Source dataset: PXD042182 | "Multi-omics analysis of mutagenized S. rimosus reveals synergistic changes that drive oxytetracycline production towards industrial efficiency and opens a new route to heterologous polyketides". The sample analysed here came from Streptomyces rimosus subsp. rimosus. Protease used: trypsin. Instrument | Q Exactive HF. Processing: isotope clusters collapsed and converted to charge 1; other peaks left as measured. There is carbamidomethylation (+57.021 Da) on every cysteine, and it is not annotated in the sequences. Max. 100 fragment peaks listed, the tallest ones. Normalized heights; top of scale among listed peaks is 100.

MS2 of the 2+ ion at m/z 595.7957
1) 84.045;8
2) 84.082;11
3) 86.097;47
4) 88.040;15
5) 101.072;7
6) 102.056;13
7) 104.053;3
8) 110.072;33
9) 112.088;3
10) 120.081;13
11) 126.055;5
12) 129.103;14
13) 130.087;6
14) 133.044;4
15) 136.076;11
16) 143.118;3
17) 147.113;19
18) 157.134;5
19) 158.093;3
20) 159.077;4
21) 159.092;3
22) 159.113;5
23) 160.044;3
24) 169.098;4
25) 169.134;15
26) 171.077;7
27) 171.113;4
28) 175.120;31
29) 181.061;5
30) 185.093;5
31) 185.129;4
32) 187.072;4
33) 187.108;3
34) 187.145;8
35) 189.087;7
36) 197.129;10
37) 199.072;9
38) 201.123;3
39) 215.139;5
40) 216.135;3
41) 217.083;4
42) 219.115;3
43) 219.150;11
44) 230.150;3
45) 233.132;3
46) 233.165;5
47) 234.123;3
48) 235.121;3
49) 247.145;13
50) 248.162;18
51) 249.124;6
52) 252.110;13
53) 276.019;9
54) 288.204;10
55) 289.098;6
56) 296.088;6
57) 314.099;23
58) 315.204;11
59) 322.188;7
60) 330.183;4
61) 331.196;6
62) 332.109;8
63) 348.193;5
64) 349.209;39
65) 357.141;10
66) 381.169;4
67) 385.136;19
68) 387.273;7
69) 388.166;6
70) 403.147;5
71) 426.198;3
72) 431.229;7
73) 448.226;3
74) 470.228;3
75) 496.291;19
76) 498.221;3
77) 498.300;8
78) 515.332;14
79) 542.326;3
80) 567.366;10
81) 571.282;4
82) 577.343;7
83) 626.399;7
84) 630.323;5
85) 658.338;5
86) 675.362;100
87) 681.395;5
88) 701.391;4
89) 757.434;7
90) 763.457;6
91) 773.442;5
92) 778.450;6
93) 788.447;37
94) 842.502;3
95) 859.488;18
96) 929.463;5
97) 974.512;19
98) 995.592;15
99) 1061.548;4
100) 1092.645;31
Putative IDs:
1. ESDAICQVIR (high)
Calculated monoisotopic mass: 1189.5761 Da
Cleavages seen: 9 of 9
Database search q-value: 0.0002
Taxon: Streptomyces rimosus
Fragment assignments: y1 (175.120), y2 (288.204), y3 (387.273), y4 (515.332), y5 (675.362), y6 (788.447), y7 (859.488), y8 (974.512), y9 (1061.548), b2 (217.083), b3 (332.109), b4 (403.147), y1-NH3 (158.093), y4-NH3 (498.300), y5-NH3 (658.338), b2-H2O (199.072), b3-H2O (314.099), b4-H2O (385.136), b5-H2O (498.221), a1 (102.056), a2 (189.087), CQV internal (388.166), E-H2O immonium (84.045), L/I immonium (86.097), D immonium (88.040), Q immonium (101.072), R-NH3 immonium (112.088), C(cam) immonium (133.044)